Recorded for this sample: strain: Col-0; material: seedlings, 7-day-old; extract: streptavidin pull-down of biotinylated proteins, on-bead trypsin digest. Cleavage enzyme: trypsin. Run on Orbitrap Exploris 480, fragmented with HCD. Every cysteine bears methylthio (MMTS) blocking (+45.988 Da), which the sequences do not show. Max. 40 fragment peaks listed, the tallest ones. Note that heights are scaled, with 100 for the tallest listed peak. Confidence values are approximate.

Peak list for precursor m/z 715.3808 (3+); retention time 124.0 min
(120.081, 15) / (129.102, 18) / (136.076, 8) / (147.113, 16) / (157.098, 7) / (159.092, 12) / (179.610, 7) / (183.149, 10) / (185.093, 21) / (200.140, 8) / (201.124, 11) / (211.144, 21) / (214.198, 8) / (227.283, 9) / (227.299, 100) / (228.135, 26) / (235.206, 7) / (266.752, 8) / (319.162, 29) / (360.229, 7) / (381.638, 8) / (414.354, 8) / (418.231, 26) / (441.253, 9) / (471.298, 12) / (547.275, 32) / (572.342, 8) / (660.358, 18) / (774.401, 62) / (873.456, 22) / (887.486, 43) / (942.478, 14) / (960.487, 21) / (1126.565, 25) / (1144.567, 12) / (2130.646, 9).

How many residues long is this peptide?
Its length is 19 residues.

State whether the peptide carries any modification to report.
No, none.

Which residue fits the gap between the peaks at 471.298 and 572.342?
The gap equals 101.044 and corresponds to threonine (T), which has a residue mass of 101.048.

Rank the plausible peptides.
#1 IPIFTWDSPSILNIEVGDK	near certain, 99%

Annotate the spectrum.
- 774.401: y(7)
- 887.486: y(8)
- 547.275: y(5)
- 319.162: y(3)
- 228.135: internal-LN
- 418.231: y(4)
- 1126.565: b(10)-18
- 873.456: b(7)
- 211.144: b(2)
- 960.487: b(8)
- 185.093: internal-SP
- 660.358: y(6)
- 129.102: y(1)-18
- 147.113: y(1)
- 120.081: immonium F
- 942.478: b(8)-18
- 159.092: immonium W
- 471.298: b(4)
- 1144.567: b(10)
- 201.124: internal-SI
- 183.149: a(2)
- 200.140: internal-LN-28
- 572.342: b(5)
- 157.098: internal-VG

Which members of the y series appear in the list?
y1, y3, y4, y5, y6, y7 and y8.

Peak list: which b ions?
b2, b4, b5, b7, b8 and b10.

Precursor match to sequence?
The calculated m/z comes out at 715.3807, for an error of +0.2 ppm.